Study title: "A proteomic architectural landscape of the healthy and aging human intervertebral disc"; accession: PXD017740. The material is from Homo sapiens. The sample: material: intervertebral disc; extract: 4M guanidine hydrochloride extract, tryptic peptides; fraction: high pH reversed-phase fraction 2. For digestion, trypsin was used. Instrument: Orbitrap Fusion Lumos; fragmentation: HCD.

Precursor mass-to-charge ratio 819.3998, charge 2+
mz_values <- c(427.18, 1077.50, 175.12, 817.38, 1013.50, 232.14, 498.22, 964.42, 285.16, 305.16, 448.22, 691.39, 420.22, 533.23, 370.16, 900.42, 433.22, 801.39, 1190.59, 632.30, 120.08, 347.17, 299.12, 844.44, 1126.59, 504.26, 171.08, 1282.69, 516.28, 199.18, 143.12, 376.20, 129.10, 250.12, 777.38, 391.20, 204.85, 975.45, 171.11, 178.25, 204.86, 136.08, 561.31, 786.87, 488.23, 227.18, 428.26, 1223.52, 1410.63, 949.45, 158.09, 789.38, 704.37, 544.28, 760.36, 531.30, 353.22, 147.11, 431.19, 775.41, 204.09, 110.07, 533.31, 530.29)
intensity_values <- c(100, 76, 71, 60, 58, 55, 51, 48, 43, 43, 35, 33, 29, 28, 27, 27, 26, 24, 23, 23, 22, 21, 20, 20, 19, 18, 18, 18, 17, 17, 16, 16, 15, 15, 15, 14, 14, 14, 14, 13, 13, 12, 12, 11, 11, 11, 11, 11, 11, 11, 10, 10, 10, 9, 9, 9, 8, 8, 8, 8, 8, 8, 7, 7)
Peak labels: {"y10": 1077.50, "y1": 175.12, "y8": 817.38, "y10-CH4SO": 1013.50, "y2": 232.14, "y9": 964.42, "b3": 285.16, "b4": 448.22, "a4": 420.22, "y5": 533.23, "y9-CH4SO": 900.42, "y11": 1190.59, "y6": 632.30, "y3": 347.17, "y11-CH4SO": 1126.59, "a2": 143.12, "internal LNY": 391.20, "b2": 171.11, "Y immonium": 136.08, "b5": 561.31, "y1-NH3": 158.09, "b5-NH3": 544.28, "y7": 760.36, "b4-NH3": 431.19, "a5": 533.31}
Leading candidate: GLNYIIM[Oxidation]GQVGEDGR - 99%
Modifications: oxidation on M7
Elemental formula: C69H112N20O24S
Calculated mass: 1636.7879 Da
Error: -1.7 ppm
Matched intensity: 50%
Bonds covered: 12 of 14
From protein: Procollagen C-endopeptidase enhancer 2 (PCOLCE2, Q9UKZ9)
Location: 373-387
Species: Homo sapiens
Precursor neutral mass: 1636.785 Da